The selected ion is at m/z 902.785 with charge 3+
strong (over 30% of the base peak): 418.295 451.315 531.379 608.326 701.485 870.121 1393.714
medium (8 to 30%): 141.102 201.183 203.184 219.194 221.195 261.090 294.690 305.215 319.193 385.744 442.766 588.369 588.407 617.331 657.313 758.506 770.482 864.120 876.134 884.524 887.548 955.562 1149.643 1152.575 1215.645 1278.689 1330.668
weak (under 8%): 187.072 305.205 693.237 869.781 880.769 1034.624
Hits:
- (+304.21)-LLGLGEFDEDP(+15.99)M(+15.99)ANS(+79.97)LHK(+304.21) | 0.99
Formula: C101[13C]14H185N28[15N]2O40PS
Monoisotopic mass: 2705.3233 Da
Explained intensity: 82%
Matched peaks: y1+ = 451.315 | y2+ = 588.369 | y2++ = 294.690 | y8++ = 657.313 | b1+ = 418.295 | b2+ = 531.379 | b3+ = 588.407 | b4+ = 701.485 | b5+ = 758.506 | b6+ = 887.548 | b7+ = 1034.624 | b8+ = 1149.643 | b9+ = 1278.689 | b10+ = 1393.714 | y4-H3PO4+ = 770.482 | y4-H3PO4++ = 385.744 | y5-H3PO4+ = 884.524 | y5-H3PO4++ = 442.766 | y6-H3PO4+ = 955.562 | y8-H3PO4+ = 1215.645 | y8-H3PO4++ = 608.326 | y9-H3PO4+ = 1330.668 | parent-H3PO4+++ = 870.121 | int(GE) = 187.072 | int(P(+15.99)M(+15.99)) = 261.090 | intact tag = 305.215

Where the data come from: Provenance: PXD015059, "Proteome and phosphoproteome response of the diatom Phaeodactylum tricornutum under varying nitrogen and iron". Material from Phaeodactylum tricornutum was analysed. Sample details: material: cells; fraction: fraction 1. MS/MS acquired on LTQ Orbitrap Velos.